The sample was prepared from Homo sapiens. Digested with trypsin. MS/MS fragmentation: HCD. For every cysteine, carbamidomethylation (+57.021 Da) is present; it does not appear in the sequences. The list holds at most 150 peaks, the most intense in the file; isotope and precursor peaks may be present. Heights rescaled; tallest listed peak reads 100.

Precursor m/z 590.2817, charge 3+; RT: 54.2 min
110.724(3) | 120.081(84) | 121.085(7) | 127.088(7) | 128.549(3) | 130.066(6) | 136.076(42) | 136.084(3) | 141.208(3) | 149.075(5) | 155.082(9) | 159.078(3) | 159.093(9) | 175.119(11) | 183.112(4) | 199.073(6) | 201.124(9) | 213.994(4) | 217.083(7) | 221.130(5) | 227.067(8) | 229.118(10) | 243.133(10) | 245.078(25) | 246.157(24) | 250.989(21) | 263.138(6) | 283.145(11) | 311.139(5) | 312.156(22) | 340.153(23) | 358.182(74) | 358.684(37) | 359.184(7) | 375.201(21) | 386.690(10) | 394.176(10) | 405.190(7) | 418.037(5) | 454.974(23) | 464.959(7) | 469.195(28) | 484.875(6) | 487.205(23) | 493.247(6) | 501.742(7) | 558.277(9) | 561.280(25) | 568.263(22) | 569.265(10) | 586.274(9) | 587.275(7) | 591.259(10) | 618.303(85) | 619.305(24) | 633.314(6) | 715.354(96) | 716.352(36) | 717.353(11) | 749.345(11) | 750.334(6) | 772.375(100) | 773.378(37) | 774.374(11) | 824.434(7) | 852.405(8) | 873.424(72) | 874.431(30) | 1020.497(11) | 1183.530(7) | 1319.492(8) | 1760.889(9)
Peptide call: EDIEVYFTGPGWEAR (confidence 0.99)
Modifications: none; Chemical formula: C81H113N19O26; Theoretical neutral mass: 1767.8104 Da; Mass error: +7.3 ppm; Bond coverage: 12 of 14; Source protein: Transcription factor p65 (RELA, Q04206); Order not fixed by the main ion series: E1-D2, I3-E4
What each peak is: immonium F = 120.081, immonium F M+1 = 121.085, internal GP-CO = 127.088, immonium Y = 136.076, internal GP = 155.082, internal TG = 159.078, immonium W = 159.093, y1 = 175.119, internal DI-CO = 201.124, a2 = 217.083, b2-H2O = 227.067, internal DI = 229.118, internal IE = 243.133, b2 = 245.078, y2 = 246.157, internal VY = 263.138, internal YF-CO = 283.145, internal YF = 311.139, b3-H2O = 340.153, y6++ = 358.182, y6++ M+1 = 358.684, y6++ M+2 = 359.184, y3 = 375.201, y7++ = 386.690, b4-H2O = 469.195, b4 = 487.205, y9-H2O++ = 501.742, a5 = 558.277, y4 = 561.280, b5-H2O = 568.263, b5-H2O M+1 = 569.265, b5 = 586.274, b5 M+1 = 587.275, y5 = 618.303, y5 M+1 = 619.305, y6 = 715.354, y6 M+1 = 716.352, y6 M+2 = 717.353, b6 = 749.345, y7 = 772.375, y7 M+1 = 773.378, y8 = 873.424, y8 M+1 = 874.431, y9 = 1020.497